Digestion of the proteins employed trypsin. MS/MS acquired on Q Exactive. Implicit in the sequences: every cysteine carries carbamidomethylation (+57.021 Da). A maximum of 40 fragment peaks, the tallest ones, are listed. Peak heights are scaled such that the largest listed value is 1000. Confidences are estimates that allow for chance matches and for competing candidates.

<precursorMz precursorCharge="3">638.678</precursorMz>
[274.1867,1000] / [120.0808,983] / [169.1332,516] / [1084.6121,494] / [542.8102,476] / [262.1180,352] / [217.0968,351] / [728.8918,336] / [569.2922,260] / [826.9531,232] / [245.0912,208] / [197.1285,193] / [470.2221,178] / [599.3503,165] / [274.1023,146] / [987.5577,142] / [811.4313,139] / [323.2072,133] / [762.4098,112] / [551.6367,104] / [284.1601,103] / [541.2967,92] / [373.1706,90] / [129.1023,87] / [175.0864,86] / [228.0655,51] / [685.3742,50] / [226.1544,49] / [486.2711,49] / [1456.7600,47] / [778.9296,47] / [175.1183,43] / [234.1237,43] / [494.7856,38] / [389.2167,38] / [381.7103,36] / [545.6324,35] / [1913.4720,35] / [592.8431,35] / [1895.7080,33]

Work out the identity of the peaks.
imm F (120.0808); internal PV-CO (169.1332); y1 (175.1183); internal PV (197.1285); internal PK (226.1544); a2 (234.1237); b2-NH3 (245.0912); b2 (262.1180); internal SGE (274.1023); y2 (274.1867); internal PVS (284.1601); internal PPK (323.2072); internal VSGE (373.1706); y6(2+) (381.7103); y3 (389.2167); internal PVSGE (470.2221); internal PPKY (486.2711); y9(2+) (542.8102); y15(3+) (551.6367); internal PVSGEV (569.2922); y5 (599.3503); y12(2+) (685.3742); y13(2+) (728.8918); y6 (762.4098); y15(2+) (826.9531); y8 (987.5577); y9 (1084.6121)

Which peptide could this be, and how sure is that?
1. FNPVSGEVPPKYPLDVR: near certain, 99%